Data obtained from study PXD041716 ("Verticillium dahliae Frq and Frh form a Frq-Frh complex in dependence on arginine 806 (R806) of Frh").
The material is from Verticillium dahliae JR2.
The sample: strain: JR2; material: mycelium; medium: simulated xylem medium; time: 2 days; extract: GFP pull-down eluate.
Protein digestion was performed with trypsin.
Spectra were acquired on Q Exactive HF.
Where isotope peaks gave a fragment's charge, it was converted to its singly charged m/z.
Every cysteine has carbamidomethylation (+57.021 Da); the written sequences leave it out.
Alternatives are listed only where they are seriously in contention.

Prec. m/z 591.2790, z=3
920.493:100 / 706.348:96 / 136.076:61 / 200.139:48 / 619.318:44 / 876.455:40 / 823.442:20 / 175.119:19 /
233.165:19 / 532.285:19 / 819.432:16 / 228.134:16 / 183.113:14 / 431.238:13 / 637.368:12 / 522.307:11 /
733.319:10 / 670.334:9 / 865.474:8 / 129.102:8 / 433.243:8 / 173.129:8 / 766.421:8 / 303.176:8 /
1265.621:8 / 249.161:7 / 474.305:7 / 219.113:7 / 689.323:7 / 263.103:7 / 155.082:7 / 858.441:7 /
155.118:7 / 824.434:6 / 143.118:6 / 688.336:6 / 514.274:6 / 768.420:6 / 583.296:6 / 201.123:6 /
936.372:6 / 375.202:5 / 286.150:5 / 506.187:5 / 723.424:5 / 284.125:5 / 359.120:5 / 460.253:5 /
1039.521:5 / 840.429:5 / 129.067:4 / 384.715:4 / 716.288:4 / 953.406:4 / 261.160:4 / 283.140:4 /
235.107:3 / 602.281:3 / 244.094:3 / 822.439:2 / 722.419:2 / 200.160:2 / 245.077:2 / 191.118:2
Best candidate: NLFDENYGLSSTQQR (0.99)
Formula: C75H114N22O28
Calculated mass: 1770.8173 Da
Matched intensity: 64%
Bond coverage: 11 of 14
Marked peaks: 136.076 [imm(Y)], 173.129 [internal LS-CO], 175.119 [y1], 183.113 [internal LS-H2O], 200.139 [a2], 201.123 [internal LS], 228.134 [b2], 233.165 [internal LF-CO], 235.107 [internal FD-CO], 244.094 [internal EN], 245.077 [internal DE], 261.160 [internal LF], 263.103 [internal FD], 286.150 [y2-NH3], 303.176 [y2], 359.120 [internal DEN], 375.202 [b3], 431.238 [y3], 506.187 [internal FDEN], 514.274 [y4-H2O], 532.285 [y4], 602.281 [y5-NH3], 619.318 [y5], 688.336 [y6-H2O], 689.323 [y6-NH3], 706.348 [y6], 716.288 [b6-NH3], 733.319 [b6], 819.432 [y7], 858.441 [y8-H2O], 876.455 [y8], 936.372 [b8-NH3], 953.406 [b8], 1039.521 [y9]